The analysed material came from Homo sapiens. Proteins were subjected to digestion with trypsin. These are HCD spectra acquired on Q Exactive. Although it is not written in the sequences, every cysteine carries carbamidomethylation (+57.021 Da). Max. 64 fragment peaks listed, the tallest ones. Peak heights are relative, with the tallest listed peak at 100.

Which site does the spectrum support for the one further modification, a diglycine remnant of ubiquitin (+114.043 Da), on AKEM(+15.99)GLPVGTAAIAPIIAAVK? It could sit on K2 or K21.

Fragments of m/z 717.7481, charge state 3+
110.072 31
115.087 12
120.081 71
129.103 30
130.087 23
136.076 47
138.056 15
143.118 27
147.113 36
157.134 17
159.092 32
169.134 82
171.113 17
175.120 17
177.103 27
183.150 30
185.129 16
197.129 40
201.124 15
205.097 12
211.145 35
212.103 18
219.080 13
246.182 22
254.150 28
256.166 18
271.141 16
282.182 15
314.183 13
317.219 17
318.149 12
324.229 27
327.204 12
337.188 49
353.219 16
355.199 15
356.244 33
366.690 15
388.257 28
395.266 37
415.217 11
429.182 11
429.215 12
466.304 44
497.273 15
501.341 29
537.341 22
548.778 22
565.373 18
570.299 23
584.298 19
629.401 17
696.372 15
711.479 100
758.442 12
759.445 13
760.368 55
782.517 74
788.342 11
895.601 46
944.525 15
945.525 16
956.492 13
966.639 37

The ions y7 at 711.479, b6 at 760.368 and y8 at 782.517 fit K2 and not K21. The peptide is AK(+114.04)EM(+15.99)GLPVGTAAIAPIIAAVK, with the modification on K2.

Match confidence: secure
Peak assignments: 711.479 [y7]; 782.517 [y8]; 760.368 [b6]; 895.601 [y9]; 466.304 [int PIIAA]; 395.266 [int IAPI]; 966.639 [y10]; 147.113 [y1]; 356.244 [y7 2+]; 129.103 [y1-H2O]; 501.341 [y5]; 254.150 [int PVG]; 388.257 [y4]; 324.229 [int PII]; 130.087 [y1-NH3]; 246.182 [y2]; 548.778 [b10-H2O 2+]; 584.298 [b11-H2O 2+]; 256.166 [int AAI]; 565.373 [int PIIAAV]; 317.219 [y3]; 353.219 [int AIAP]; 944.525 [b19-H2O 2+]; 282.182 [int IAP]; 497.273 [int PVGTAA]; 696.372 [b6-CH4SO]; 355.199 [int PVGT]; 956.492 [b8]; 314.183 [b2]; 429.215 [b7 2+]; 318.149 [int M(+15.99)GL]; 327.204 [int AAIA]